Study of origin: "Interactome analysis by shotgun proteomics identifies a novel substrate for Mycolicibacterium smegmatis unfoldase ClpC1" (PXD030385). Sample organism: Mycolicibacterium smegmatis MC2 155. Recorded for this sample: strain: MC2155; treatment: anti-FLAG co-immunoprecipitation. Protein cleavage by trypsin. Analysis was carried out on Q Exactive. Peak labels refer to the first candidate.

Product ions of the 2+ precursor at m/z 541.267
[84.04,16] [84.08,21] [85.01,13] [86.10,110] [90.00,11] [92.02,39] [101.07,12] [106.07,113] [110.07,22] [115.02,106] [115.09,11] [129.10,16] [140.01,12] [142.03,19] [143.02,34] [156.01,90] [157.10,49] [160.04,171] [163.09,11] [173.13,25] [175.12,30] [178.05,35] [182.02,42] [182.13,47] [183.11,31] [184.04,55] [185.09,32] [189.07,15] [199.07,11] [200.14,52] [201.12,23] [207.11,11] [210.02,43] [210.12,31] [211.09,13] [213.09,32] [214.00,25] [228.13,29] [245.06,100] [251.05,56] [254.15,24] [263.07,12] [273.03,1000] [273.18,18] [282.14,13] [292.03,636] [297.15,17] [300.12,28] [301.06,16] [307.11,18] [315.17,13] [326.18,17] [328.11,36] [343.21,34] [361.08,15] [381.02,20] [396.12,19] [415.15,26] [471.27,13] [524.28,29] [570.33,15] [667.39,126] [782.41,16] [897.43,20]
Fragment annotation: 175.12 -> y1 +R | 343.21 -> y3 +PA | 471.27 -> y4 +Q | 570.33 -> y5 +V | 667.39 -> y6 +P | 782.41 -> y7 +D | 897.43 -> y8 +D | 185.09 -> b2 +SP | 300.12 -> b3 +D | 415.15 -> b4 +D | 326.18 -> y3-NH3 | 157.10 -> a2 | 84.04 -> imm Q-NH3 | 101.07 -> imm Q
Possible identities:
  SPDDPVQPAR, probability 90%
Chemical formula: C45H72N14O17 | Theoretical neutral mass: 1080.5200 Da | Explained intensity: 11% | Bond coverage: 7 of 9 | Species: Mycolicibacterium smegmatis | Measured neutral mass: 1080.519 Da | Order not shown by the fragments: S1-P2, P8-A9